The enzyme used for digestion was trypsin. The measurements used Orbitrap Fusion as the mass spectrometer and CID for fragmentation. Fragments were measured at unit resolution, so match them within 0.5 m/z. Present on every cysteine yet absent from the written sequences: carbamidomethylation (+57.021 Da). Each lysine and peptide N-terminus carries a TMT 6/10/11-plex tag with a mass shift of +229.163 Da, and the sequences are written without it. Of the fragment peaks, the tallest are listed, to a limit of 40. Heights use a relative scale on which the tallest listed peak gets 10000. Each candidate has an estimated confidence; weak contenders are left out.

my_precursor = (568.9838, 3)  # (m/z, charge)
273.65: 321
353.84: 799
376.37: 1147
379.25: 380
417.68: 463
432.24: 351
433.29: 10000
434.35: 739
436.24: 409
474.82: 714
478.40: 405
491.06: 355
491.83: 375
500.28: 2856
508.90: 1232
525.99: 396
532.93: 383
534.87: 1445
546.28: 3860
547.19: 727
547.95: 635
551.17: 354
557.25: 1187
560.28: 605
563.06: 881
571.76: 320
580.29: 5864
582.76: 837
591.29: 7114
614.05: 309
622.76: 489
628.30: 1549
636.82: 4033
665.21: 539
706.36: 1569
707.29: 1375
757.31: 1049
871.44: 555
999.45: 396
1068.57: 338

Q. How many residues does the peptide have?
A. The peptide has 11 residues.

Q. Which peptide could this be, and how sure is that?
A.
1. VLDAENQCIGK: 99%

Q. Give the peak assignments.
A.
* 376.37 = y1
* 433.29 = y2
* 546.28 = y3
* 273.65 = y3^2
* 706.36 = y4
* 353.84 = y4^2
* 417.68 = y5^2
* 474.82 = y6^2
* 557.25 = b3
* 628.30 = b4
* 757.31 = b5
* 379.25 = b5^2
* 871.44 = b6
* 436.24 = b6^2
* 999.45 = b7
* 500.28 = b7^2
* 580.29 = b8^2
* 636.82 = b9^2
* 665.21 = b10^2
* 563.06 = p-H2O^3
* 434.35 = y2 isotope
* 547.19 = y3 isotope

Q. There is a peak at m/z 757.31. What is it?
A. The peak at m/z 757.31 is the ion b5, which here means the first 5 residues (VLDAE), charge 1+.

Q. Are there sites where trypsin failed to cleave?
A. No, none.

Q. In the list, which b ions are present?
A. b3, b4, b5, b6, b7, b8, b9 and b10.

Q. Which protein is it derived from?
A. Stress protein (PAPYR_864, A0ABQ8UZP3), residues 201 to 211.